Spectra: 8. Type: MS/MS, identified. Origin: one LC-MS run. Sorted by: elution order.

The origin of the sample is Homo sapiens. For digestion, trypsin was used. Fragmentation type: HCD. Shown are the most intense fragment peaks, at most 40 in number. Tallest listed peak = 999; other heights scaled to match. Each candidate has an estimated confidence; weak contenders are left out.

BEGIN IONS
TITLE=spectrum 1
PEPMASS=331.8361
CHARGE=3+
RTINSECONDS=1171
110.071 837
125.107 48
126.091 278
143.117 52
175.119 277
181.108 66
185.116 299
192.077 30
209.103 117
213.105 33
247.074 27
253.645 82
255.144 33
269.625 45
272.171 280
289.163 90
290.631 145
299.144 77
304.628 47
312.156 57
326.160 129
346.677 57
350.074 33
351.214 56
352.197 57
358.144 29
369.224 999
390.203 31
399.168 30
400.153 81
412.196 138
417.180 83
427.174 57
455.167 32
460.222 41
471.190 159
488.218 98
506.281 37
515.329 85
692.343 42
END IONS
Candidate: [+42.0106]-KMDAHPPR [0.99]
What each peak is: 369.22 is y(3); 110.07 is immonium H; 185.12 is y(3)++; 272.17 is y(2); 175.12 is y(1); 471.19 is b(4)-NH3; 412.20 is y(7)++; 326.16 is parent-NH3+++; 209.10 is internal AH; 488.22 is b(4); 289.16 is y(5)++; 417.18 is b(3); 253.65 is y(4)++; 400.15 is b(3)-NH3; 181.11 is internal AH-CO; 346.68 is y(6)++; 352.20 is y(3)-NH3; 351.21 is y(3)-H2O; 143.12 is a(1); 304.63 is b(5)-NH3++; 692.34 is y(6); 460.22 is a(4); 506.28 is y(4); 255.14 is y(2)-NH3; 455.17 is internal MDAH; 399.17 is b(3)-H2O; 247.07 is internal MD

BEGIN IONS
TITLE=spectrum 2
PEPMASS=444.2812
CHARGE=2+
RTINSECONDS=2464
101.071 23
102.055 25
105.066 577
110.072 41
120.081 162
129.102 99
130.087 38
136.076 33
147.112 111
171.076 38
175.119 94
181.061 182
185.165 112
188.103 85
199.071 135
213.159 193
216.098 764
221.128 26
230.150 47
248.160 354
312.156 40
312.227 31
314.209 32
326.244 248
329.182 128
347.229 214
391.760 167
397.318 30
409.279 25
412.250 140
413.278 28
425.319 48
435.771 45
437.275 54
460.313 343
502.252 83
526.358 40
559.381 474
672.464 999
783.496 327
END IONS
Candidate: SQLVLVTK [0.99]
What each peak is: 672.46 is y(6); 216.10 is b(2); 559.38 is y(5); 248.16 is y(2); 460.31 is y(4); 783.50 is y(7)-NH3; 326.24 is internal LVL; 347.23 is y(3); 213.16 is internal LV; 391.76 is y(7)-H2O++; 199.07 is b(2)-NH3; 329.18 is b(3); 185.17 is internal LV-CO; 147.11 is y(1); 129.10 is y(1)-H2O; 188.10 is a(2); 230.15 is y(2)-H2O; 435.77 is parent-NH3++; 312.16 is b(3)-NH3; 130.09 is y(1)-NH3; 314.21 is internal LVT; 312.23 is internal VLV; 413.28 is internal VLVT; 101.07 is immonium Q

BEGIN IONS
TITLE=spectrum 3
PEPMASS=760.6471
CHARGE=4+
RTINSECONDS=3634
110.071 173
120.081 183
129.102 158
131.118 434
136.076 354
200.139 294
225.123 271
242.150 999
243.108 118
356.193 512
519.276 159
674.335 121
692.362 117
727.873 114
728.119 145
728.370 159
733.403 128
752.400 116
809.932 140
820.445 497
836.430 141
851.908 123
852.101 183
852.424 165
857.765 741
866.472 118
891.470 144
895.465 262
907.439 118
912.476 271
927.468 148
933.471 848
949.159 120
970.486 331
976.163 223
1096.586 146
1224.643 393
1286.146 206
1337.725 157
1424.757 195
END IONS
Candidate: IQNIGEQGHM[+15.9949]ALLGHSLGAYISTLDKEK [0.90]
What each peak is: 242.15 is b(2); 933.47 is y(26)+++; 857.77 is y(24)+++; 356.19 is b(3); 820.45 is y(7); 1224.64 is y(11); 136.08 is immonium Y; 225.12 is b(2)-NH3; 895.47 is y(25)+++; 976.16 is y(27)+++; 1286.15 is y(24)++; 1424.76 is y(13); 110.07 is immonium H; 519.28 is y(4); 129.10 is y(1)-H2O; 1337.73 is y(12); 1096.59 is y(9); 809.93 is y(15)++; 733.40 is y(6); 851.91 is b(16)++; 243.11 is internal QN; 866.47 is y(16)++

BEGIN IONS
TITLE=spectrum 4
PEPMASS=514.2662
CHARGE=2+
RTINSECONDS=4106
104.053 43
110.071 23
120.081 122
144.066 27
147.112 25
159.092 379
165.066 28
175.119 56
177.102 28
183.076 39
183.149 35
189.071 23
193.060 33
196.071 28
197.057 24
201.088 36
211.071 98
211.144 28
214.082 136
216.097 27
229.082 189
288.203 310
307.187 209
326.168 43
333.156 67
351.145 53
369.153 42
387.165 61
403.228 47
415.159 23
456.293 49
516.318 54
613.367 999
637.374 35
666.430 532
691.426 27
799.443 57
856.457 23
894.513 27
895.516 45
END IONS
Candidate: [+42.0106]-EGWPLDIR [0.99]
What each peak is: 613.37 is y(5); 159.09 is immonium W; 288.20 is y(2); 307.19 is y(5)++; 229.08 is b(2); 211.07 is b(2)-H2O; 387.17 is a(3); 799.44 is y(6); 175.12 is y(1); 516.32 is y(4); 403.23 is y(3); 326.17 is internal PLD; 201.09 is a(2); 183.15 is internal PL-CO; 211.14 is internal PL; 144.07 is a(1); 856.46 is y(7); 415.16 is b(3)

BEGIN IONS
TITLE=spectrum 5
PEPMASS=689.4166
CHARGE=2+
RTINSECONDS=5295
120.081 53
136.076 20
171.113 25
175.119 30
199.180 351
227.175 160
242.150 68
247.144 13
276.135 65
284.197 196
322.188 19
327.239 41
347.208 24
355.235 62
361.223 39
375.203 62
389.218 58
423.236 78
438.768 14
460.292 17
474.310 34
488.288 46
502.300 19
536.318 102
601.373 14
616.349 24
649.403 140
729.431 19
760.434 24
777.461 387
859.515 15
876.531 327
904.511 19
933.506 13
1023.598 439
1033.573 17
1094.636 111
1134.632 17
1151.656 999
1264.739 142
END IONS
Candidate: ILGAFVQIITFR [0.99]
What each peak is: 1151.66 is y(10); 1023.60 is y(8); 777.46 is y(6); 199.18 is a(2); 876.53 is y(7); 284.20 is b(3); 227.18 is b(2); 1264.74 is y(11); 649.40 is y(5); 1094.64 is y(9); 536.32 is y(4); 423.24 is y(3); 242.15 is internal QI; 276.14 is internal GAF; 375.20 is internal FVQ; 355.24 is b(4); 389.22 is internal LGAF; 120.08 is immonium F; 488.29 is internal FVQI; 327.24 is a(4); 474.31 is a(5); 175.12 is y(1); 171.11 is internal LG; 760.43 is y(6)-NH3; 322.19 is y(2); 502.30 is b(5); 729.43 is b(7); 1134.63 is y(10)-NH3; 601.37 is b(6); 438.77 is y(7)++; 247.14 is internal FV

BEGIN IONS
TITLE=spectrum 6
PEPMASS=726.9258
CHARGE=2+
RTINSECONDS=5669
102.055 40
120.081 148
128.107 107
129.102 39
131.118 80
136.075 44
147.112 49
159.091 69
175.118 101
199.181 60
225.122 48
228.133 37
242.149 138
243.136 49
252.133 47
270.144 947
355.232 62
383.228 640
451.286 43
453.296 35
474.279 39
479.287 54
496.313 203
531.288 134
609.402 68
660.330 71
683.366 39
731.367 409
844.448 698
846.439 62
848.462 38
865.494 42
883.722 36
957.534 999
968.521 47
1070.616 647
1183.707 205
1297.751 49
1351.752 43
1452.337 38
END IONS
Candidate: [+42.0106]-LNIIIIAEGAIDR [0.99]
What each peak is: 957.53 is y(9); 270.14 is b(2); 844.45 is y(8); 1070.62 is y(10); 383.23 is b(3); 731.37 is y(7); 1183.71 is y(11); 496.31 is b(4); 242.15 is a(2); 531.29 is y(5); 128.11 is a(1); 175.12 is y(1); 660.33 is y(6); 609.40 is b(5); 355.23 is a(3); 479.29 is b(4)-NH3; 1297.75 is y(12); 252.13 is b(2)-H2O; 102.06 is immonium E; 228.13 is internal NI

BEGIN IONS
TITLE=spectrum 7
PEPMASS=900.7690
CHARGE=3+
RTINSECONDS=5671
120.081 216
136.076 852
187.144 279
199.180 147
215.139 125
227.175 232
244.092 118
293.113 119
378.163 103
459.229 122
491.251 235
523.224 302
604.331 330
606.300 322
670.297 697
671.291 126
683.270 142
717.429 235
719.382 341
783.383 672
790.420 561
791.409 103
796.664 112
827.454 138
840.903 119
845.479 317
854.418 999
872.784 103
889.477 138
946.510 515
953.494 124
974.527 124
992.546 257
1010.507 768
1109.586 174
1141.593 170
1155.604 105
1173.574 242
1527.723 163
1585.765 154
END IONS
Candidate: ILTEFLQFYEDQYGVALFNSM[+15.9949]R [0.99]
What each peak is: 854.42 is y(7); 136.08 is immonium Y; 1010.51 is y(9); 670.30 is y(5); 783.38 is y(6); 790.42 is y(7)-CH4SO; 946.51 is y(9)-CH4SO; 719.38 is y(6)-CH4SO; 604.33 is b(5); 606.30 is y(5)-CH4SO; 845.48 is b(7); 523.22 is y(4); 187.14 is internal LT-CO; 992.55 is b(8); 1173.57 is y(10); 491.25 is internal LTEF; 717.43 is b(6); 227.18 is b(2); 120.08 is immonium F; 1527.72 is b(12); 199.18 is a(2); 827.45 is b(7)-H2O; 215.14 is internal LT; 953.49 is y(8); 974.53 is b(8)-H2O; 459.23 is y(4)-CH4SO; 293.11 is internal YE; 244.09 is internal DQ; 1155.60 is b(9); 378.16 is internal TEF

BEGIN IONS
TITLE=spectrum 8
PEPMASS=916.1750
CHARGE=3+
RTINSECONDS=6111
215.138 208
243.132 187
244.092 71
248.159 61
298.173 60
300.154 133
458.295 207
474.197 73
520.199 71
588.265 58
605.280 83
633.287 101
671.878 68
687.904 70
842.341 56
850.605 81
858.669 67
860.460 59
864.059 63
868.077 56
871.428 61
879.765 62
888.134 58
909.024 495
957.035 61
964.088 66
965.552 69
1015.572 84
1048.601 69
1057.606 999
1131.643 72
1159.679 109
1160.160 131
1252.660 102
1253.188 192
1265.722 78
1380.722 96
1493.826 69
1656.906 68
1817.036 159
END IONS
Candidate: LEGEGFPSIPLLIDHLLSTQQPLTK [0.90]
What each peak is: 1057.61 is y(19)++; 909.02 is y(16)++; 215.14 is a(2); 458.30 is y(4); 243.13 is b(2); 1817.04 is y(16); 300.15 is b(3); 633.29 is b(6); 1015.57 is y(9); 1265.72 is y(11); 244.09 is internal GEG; 1493.83 is y(13); 1048.60 is y(19)-H2O++; 248.16 is y(2); 298.17 is internal PSI